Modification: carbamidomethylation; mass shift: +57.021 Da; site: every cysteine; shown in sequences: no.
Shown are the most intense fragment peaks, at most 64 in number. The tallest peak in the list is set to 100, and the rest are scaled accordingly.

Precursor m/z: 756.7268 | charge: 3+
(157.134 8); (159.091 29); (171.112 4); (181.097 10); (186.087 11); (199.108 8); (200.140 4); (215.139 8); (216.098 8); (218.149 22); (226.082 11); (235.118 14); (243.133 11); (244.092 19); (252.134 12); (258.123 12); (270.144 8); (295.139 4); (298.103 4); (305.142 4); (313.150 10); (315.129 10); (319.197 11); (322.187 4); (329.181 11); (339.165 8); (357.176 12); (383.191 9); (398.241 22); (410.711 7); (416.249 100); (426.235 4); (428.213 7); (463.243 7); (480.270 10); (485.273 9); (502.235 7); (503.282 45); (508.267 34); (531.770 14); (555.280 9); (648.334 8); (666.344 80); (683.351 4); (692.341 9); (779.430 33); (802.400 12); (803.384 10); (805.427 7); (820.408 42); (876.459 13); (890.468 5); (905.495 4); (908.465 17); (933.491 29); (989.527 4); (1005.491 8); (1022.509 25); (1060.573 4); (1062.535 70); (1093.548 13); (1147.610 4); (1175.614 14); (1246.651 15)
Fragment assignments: 218.15 (y2) | 319.20 (y3) | 416.25 (y4) | 503.28 (y5) | 666.34 (y6) | 779.43 (y7) | 908.47 (y8) | 1022.51 (y9) | 1093.55 (y10) | 258.12 (b2) | 508.27 (b4) | 820.41 (b7) | 410.71 (b7^2) | 933.49 (b8) | 1062.54 (b9) | 531.77 (b9^2) | 1175.61 (b10) | 1246.65 (b11) | 200.14 (y2-18) | 398.24 (y4-18) | 485.27 (y5-18) | 648.33 (y6-18) | 890.47 (y8-18) | 1005.49 (y9-17) | 802.40 (b7-18) | 803.38 (b7-17) | 480.27 (a4) | 905.50 (a8) | 171.11 (PT-28 internal) | 181.10 (PT-18 internal) | 186.09 (AN internal) | 199.11 (PT internal) | 215.14 (IE-28 internal) | 216.10 (SQ internal) | 226.08 (NE-18 internal) | 235.12 (HP internal) | 243.13 (IE internal) | 244.09 (NE internal) | 252.13 (PTA-18 internal) | 270.14 (PTA internal) | 295.14 (PSQ-18 internal) | 313.15 (PSQ internal) | 315.13 (ANE internal) | 322.19 (AIH internal) | 329.18 (SQI internal) | 339.17 (NEI-18 internal) | 357.18 (NEI internal) | 426.24 (PSQI internal) | 428.21 (ELAN internal) | 555.28 (PSQIE internal) | 159.09 (W immonium)
Likeliest peptide: WAIHPSQIELANEIYSPTAK
Estimated probability: 0.99
Close rivals: none found
Formula: C104H158N26O31 | Theoretical neutral mass: 2267.1586 Da | Precursor error: -0.0 ppm | Matched intensity: 91% | Backbone bonds with an ion: 14 of 19 | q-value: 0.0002 | Observed mass: 2267.159 Da

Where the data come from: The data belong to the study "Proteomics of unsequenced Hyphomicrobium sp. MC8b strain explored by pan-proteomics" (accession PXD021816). Taxonomy: Hyphomicrobium sp. MC8b. Recorded for this sample: strain: MC8b; material: cells; medium: mineral minimal medium; time: exponential phase; genome: PRJEB40967. The digestion used trypsin. Analysis was carried out on Q Exactive HF.